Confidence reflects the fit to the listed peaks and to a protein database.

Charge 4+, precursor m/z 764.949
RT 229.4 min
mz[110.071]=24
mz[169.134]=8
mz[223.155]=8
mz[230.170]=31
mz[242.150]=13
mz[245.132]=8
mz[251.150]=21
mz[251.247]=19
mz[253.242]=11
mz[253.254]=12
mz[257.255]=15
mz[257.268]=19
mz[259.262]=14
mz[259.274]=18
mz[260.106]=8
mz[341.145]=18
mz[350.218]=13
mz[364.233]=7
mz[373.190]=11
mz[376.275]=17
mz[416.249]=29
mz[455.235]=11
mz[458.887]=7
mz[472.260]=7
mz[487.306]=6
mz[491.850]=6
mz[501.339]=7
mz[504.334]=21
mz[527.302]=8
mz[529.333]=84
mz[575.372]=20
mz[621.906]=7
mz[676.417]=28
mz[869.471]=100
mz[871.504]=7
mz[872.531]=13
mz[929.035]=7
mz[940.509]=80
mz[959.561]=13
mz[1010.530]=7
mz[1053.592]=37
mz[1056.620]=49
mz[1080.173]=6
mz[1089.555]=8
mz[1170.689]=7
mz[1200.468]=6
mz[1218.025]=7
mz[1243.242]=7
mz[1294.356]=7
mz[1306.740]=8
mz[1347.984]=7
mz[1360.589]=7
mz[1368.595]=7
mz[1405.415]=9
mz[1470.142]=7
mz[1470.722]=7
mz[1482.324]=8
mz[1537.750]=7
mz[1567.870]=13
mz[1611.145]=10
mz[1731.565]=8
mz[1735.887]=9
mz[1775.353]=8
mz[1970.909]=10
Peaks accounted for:
110.07	imm H
223.16	IH-CO internal
230.17	cleaved tag
242.15	LQ internal
245.13	MI internal
251.15	IH internal
260.11	QM internal
341.15	PAGD internal
350.22	VIH internal
364.23	IHL internal
373.19	LQM internal
376.28	y1
416.25	b1
472.26	QMIV internal
487.31	y2-NH3
501.34	a2
504.33	y2
529.33	b2
575.37	y3
676.42	y4
869.47	b6
872.53	y6
940.51	b7
1053.59	b8
1056.62	y8
Peptide: [+229.1629]-WLPAGDALLQMIVIHLPSPVTAQK[+229.1629] [high, 99%]
Modifications: a TMT 6/10/11-plex tag on the N-terminus and a TMT 6/10/11-plex tag on K24; Molecular formula: C137[13C]8H236N32[15N]2O35S; Calculated mass: 3055.7662 Da; Explained intensity: 64%; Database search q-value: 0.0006; Residues whose order the peaks leave open: P3-D6, L9-L16, P17-S18, P19-V20

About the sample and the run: The sample derives from Mytilus galloprovincialis. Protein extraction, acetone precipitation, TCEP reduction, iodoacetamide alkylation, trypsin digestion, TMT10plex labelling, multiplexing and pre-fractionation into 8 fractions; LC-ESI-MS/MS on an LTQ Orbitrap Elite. Recorded for this sample: material: oocytes; multiplexed conditions: seawater control, DMSO 1.5 M, ethylene glycol 1.5 M, each cryoprotectant with flash freezing or monitored slow freezing; fraction: 8. Proteins were proteolysed with trypsin. MS instrument: LTQ Orbitrap Elite.